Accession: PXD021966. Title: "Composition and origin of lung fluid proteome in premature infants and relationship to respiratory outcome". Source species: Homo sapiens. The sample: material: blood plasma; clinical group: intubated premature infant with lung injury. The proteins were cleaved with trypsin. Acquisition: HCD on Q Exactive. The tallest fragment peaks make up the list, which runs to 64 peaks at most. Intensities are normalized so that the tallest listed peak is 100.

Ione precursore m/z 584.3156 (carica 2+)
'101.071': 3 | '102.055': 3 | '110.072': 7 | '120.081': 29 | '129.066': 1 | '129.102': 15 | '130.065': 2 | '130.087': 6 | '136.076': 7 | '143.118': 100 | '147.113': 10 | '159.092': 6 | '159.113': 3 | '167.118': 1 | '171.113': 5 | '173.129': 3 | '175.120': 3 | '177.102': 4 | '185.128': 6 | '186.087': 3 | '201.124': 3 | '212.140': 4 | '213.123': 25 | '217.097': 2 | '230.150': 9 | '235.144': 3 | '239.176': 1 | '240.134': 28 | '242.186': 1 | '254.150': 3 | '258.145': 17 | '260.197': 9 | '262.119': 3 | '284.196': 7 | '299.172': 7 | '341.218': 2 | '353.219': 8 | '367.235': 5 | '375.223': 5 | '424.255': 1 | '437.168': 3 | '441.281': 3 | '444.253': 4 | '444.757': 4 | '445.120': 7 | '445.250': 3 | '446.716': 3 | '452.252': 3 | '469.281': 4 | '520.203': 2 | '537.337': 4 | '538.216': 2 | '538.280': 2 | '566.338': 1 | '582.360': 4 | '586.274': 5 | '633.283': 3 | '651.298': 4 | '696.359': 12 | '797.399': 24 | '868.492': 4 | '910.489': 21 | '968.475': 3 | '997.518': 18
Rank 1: (+57.02)-LSITGTYDLK
Assignment confidence: probable
Close rivals: none close
Elemental formula: C52H86N12O18 | Calculated mass: 1166.6183 Da | Error: -1.4 ppm | Matched intensity: 61% | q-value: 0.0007 | From protein: Alpha-1-antitrypsin (SERPINA1, P01009) | Protein positions: 315-324 | Measured neutral mass: 1166.617 Da | Order taken from the database: G5-T6
Fragment matches: a(1) (143.118), b(2)-H2O (240.134), y(7) (797.399), y(8) (910.489), y(9) (997.518), b(2) (258.145), y(1)-H2O (129.102), y(6) (696.359), y(1) (147.113), a(2) (230.150), y(2) (260.197), b(3)-H2O (353.219), Imm-Y (136.076), y(1)-NH3 (130.087), y(3) (375.223), b(1) (171.113), int SI-CO (173.129), int GTYD (437.168), int SI (201.124), y(4) (538.280), y(2)-H2O (242.186)